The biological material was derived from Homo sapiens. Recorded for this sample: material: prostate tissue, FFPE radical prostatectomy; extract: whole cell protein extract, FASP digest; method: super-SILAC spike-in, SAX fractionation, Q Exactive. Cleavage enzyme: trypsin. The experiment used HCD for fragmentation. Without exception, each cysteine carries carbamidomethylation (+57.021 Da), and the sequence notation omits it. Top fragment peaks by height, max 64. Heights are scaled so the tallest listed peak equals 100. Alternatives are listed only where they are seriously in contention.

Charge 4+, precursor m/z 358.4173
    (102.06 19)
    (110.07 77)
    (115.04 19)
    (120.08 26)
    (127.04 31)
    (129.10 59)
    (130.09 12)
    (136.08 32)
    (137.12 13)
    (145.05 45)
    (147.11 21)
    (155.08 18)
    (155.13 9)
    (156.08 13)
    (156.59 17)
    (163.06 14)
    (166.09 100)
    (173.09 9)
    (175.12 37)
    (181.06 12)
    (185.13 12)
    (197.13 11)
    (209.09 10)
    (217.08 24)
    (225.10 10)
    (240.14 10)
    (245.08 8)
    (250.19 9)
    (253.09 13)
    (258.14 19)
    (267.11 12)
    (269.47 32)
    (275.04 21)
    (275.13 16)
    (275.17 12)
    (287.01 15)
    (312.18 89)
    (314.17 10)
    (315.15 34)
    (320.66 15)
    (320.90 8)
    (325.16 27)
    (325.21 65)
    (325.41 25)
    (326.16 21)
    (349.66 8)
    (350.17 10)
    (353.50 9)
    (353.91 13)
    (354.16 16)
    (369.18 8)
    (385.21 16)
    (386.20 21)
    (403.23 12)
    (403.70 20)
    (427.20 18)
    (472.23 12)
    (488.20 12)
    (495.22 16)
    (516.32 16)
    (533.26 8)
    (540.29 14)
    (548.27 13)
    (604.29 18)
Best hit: DEKN(+0.98)HHELDHR 98%
PTMs: deamidation on N4 | Monoisotopic mass: 1429.6335 Da | Mass error: +4.6 ppm | Intensity explained: 36% | Cleavages seen: 8 of 10 | Species: Homo sapiens | Order not fixed by the main ion series: D1-E2, H6-E7
Annotation: E immonium (102.06), H immonium (110.07), y2 2+ (156.59), y1 (175.12), b5 3+ (209.09), a2 (217.08), b2 (245.08), y6 3+ (269.47), y2 (312.18), y7 3+ (315.15), y5-H2O 2+ (326.16), y8 3+ (353.50), prec-H2O 4+ (353.91), prec-NH3 4+ (354.16), y6 2+ (403.70), y3 (427.20), y7 2+ (472.23), b4 (488.20), internal HELD (495.22), y4 (540.29)